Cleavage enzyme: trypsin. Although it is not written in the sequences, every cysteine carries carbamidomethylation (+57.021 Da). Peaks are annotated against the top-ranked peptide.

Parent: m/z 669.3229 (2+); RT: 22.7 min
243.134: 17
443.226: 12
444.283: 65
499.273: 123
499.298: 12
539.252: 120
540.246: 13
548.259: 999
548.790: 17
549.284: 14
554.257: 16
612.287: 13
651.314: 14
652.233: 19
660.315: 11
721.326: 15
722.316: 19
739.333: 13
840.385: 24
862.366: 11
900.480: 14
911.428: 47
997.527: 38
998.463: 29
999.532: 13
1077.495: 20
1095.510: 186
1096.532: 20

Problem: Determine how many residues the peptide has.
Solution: Residue count: 12.

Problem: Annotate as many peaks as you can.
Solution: 444.28 y4; 739.33 y6; 840.39 y7; 911.43 y8; 998.46 y9; 1095.51 y10; 548.26 y10^2+; 243.13 b2; 721.33 y6-H2O; 722.32 y6-NH3; 900.48 y9-H3PO4; 997.53 y10-H3PO4; 1077.50 y10-H2O; 499.27 y10-H3PO4^2+; 539.25 y10-H2O^2+; 660.32 prec-H2O^2+; 652.23 PSATQS[Phospho] internal

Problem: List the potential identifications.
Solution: {"EIPSATQS[Phospho]PISK": "98%"}

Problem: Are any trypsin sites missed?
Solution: Zero missed sites.

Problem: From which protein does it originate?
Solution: Myb-binding protein 1A (MYBBP1A, Q9BQG0), residues 1156 to 1167.

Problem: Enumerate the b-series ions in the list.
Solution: b2.

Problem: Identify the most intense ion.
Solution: m/z 548.259 represents y10^2+, namely the last 10 residues (PSATQSPISK), charge 2+.